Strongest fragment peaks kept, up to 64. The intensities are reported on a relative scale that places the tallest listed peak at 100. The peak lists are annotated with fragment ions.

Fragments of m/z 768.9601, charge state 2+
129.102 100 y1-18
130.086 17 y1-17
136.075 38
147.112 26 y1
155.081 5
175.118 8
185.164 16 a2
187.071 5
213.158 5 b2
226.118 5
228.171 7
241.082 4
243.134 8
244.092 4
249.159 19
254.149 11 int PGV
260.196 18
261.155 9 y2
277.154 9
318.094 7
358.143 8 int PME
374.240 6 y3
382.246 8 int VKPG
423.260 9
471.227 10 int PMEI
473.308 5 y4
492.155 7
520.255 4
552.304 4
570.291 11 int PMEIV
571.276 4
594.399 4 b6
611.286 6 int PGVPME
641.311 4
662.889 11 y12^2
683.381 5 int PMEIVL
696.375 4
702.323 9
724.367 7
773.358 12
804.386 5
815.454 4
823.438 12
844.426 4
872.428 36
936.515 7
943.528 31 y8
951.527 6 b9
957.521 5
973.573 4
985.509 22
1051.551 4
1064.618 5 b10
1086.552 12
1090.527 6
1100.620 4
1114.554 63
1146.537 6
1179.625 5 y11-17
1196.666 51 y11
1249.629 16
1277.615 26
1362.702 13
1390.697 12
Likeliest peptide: IVKPGVPMEIVLNK - 99%
Mods: none
Molecular formula: C71H125N17O18S
Theoretical neutral mass: 1535.9109 Da
Share of listed intensity explained: 43%
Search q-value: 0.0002
Source protein: Hypoxia up-regulated protein 1 (HYOU1, Q9Y4L1)
Taxon: Homo sapiens

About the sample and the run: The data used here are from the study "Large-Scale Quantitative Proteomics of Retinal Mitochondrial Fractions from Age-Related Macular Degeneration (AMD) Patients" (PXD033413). The material is from Homo sapiens. Sample details: material: retinal pigment epithelium, organelle-enriched fraction; clinical group: no AMD (Minnesota Grading System stage 1). The peptides come from proteins digested with trypsin. The mass spectrometer was Orbitrap Fusion Lumos.